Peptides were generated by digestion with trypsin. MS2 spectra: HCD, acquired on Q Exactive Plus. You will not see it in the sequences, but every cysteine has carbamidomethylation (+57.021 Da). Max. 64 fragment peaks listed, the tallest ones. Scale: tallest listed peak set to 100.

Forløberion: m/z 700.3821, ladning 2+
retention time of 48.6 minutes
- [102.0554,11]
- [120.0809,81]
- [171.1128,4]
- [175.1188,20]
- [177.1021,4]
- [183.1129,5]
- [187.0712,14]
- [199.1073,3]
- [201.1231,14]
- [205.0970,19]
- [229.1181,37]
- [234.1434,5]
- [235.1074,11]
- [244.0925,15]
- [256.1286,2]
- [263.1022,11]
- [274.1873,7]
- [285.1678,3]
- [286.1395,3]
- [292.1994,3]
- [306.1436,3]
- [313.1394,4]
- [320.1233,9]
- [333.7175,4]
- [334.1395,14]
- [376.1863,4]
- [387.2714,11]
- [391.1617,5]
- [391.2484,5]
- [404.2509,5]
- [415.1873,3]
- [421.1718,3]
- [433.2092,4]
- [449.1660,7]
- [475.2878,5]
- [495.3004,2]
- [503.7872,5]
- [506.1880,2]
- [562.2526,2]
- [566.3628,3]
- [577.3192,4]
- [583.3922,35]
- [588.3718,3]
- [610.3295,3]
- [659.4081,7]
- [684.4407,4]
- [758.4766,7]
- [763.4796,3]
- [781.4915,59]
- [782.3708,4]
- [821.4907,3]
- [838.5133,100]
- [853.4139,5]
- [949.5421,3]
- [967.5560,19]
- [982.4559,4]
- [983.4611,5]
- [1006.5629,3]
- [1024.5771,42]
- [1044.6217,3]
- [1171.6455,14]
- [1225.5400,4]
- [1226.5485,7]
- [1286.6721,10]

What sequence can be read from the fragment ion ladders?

Precursor at m/z 700.3821 and 2+, hence neutral mass 1398.750 Da.

Beginning at water plus a proton (19.018), read the y ions from the C-terminus:
y1 175.1188: +156.1010 = R
y2 274.1873: +99.0685 = V
y3 387.2714: +113.0841 = L/I
y5 583.3922: +196.1208 = a gap that could be P + V
y6 684.4407: +101.0485 = T
y7 781.4915: +97.0508 = P
y8 838.5133: +57.0218 = G
y9 967.5560: +129.0427 = E
y10 1024.5771: +57.0211 = G
y11 1171.6455: +147.0684 = F
y12 1286.6721: +115.0266 = D
Beyond the last y ion, up to the whole peptide (MH+): 113.08 = L/I

b series, reading in from the N-terminus, initial value a proton (1.007):
b2 229.1181: +228.1108 = a gap that could be D + L/I, or E + V, or M + P
b3 376.1863: +147.0682 = F
b4 433.2092: +57.0229 = G
b5 562.2526: +129.0434 = E

What the steps support is LDFGEGPT<gap 196.1208>LVR; they leave the rest open. I and L are not distinguished.

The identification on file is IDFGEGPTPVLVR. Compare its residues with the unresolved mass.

The gap of 196.1208 is PV, calculated 196.121.
Peptide mass: 1398.751 Da (calculated).

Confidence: confident, 99%
Marked peaks: 838.51 (y(8)), 120.08 (F immonium), 781.49 (y(7)), 1024.58 (y(10)), 229.12 (b(2)), 583.39 (y(5)), 175.12 (y(1)), 205.10 (internal FG), 967.56 (y(9)), 244.09 (internal GEG), 1171.65 (y(11)), 201.12 (a(2)), 187.07 (internal GE), 334.14 (internal FGE), 235.11 (internal DF-CO), 263.10 (internal DF), 387.27 (y(3)), 102.06 (E immonium), 1286.67 (y(12)), 320.12 (internal DFG), 449.17 (internal DFGE), 274.19 (y(2)), 391.16 (internal FGEG), 503.79 (y(10)-H2O^2), 391.25 (y(7)^2), 577.32 (y(11)-H2O^2), 171.11 (internal PT-CO), 684.44 (y(6)), 177.10 (internal FG-CO), 333.72 (y(6)-H2O^2), 433.21 (b(4)), 376.19 (b(3)), 199.11 (internal PT), 949.54 (y(9)-H2O), 821.49 (y(8)-NH3), 566.36 (y(5)-NH3), 763.48 (y(7)-H2O), 1006.56 (y(10)-H2O), 562.25 (b(5)), 256.13 (internal GPT)